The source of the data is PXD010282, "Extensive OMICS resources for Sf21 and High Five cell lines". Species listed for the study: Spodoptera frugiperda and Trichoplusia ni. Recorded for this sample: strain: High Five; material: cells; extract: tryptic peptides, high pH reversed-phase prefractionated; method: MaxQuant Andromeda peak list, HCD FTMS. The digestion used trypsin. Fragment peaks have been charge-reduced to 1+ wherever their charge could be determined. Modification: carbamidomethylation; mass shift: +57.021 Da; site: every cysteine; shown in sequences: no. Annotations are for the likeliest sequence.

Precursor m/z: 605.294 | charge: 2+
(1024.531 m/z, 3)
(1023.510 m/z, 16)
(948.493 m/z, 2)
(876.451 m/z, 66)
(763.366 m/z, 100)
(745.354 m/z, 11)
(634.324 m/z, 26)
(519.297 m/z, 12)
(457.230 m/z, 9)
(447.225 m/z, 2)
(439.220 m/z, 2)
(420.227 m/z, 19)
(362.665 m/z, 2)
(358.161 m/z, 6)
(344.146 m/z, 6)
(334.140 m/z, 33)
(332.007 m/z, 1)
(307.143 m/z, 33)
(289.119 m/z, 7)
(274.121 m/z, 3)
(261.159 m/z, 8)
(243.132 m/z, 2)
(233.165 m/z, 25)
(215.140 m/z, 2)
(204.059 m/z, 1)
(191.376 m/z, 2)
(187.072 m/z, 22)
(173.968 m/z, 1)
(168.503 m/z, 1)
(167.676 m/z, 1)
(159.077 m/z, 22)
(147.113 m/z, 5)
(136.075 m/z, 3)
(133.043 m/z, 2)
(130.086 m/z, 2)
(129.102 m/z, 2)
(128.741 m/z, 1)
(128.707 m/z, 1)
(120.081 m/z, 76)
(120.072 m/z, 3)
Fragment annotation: 147.113 [y1], 307.143 [y2], 420.227 [y3], 519.297 [y4], 634.324 [y5], 763.366 [y6], 876.451 [y7], 1023.510 [y8], 187.072 [b2], 334.140 [b3], 447.225 [b4], 129.102 [y1-18], 130.086 [y1-17], 745.354 [y6-18], 159.077 [a2], 215.140 [internal IE-28], 233.165 [internal FI-28], 243.132 [internal IE], 261.159 [internal FI], 274.121 [internal LC], 344.146 [internal EDV], 358.161 [internal IED], 457.230 [internal IEDV], 120.081 [imm(F)], 133.043 [imm(C(cam))]
Best hit: DAFIEDVLCK
Estimated confidence: very strong
Lower-ranked matches: n/a
PTMs: only the fixed ones | Monoisotopic mass: 1208.5747 Da | Bonds covered: 8 of 9 | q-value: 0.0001 | Taxon: Trichoplusia ni | Observed mass: 1208.573 Da | Order not fixed by the main ion series: D1-A2